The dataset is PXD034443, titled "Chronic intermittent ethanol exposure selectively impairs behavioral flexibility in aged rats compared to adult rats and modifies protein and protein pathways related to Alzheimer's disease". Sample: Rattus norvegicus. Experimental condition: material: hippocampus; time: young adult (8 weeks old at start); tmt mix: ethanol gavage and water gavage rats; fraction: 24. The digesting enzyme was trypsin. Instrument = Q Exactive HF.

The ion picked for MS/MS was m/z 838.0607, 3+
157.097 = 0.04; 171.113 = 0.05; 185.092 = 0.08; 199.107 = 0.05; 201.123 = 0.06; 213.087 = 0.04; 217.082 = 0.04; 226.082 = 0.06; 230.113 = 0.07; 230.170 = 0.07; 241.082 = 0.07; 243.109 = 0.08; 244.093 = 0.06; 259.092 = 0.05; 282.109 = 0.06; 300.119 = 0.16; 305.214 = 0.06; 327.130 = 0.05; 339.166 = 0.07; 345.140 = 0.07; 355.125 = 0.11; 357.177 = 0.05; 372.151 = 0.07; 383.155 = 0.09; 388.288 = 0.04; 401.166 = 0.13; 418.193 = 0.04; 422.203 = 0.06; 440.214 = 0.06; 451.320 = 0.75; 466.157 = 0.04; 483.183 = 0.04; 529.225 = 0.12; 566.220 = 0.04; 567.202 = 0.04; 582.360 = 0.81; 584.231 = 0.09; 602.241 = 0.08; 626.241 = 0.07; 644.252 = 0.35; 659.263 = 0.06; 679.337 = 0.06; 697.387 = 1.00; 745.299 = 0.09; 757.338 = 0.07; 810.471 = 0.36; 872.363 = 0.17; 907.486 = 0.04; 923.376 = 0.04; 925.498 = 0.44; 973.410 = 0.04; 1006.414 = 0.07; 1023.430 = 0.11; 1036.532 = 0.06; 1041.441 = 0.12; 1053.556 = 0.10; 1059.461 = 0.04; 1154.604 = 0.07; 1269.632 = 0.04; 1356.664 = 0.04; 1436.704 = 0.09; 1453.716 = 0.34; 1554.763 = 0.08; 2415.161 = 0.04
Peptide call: EENQTGPTTTPSDTQDLDMK(+304.21) [0.99]
Formula: C96[13C]7H167N25[15N]2O43S | Calculated mass: 2511.1607 Da | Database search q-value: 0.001 | Protein match: Paralemmin-1 (Palm, Q920Q0) | Species: Rattus norvegicus | Observed mass: 2511.160 Da
Fragment ions: y3 697.387 | y2 582.360 | y1 451.320 | y5 925.498 | y4 810.471 | PSDTQD internal 644.252 | y10 1453.716 | PSD internal 300.119 | TPSD internal 401.166 | b10-18 1041.441 | PSDTQ internal 529.225 | b3-18 355.125 | y6 1053.556 | b5-18 584.231 | b5 602.241 | NQ internal 243.109 | y11 1554.763 | PS internal 185.092 | y7 1154.604 | ENQ internal 372.151 | a3 345.140 | b2-18 241.082 | QT internal 230.113 | PSD-18 internal 282.109 | EN internal 244.093 | whole tag 305.214 | y6-17 1036.532 | b6 659.263 | EN-18 internal 226.082 | b2 259.092 | PT-28 internal 171.113 | PT internal 199.107 | QDL internal 357.177 | y9 1356.664 | b4-18 483.183 | PS-28 internal 157.097 | y5-18 907.486 | DT internal 217.082 | y8 1269.632 | b10 1059.461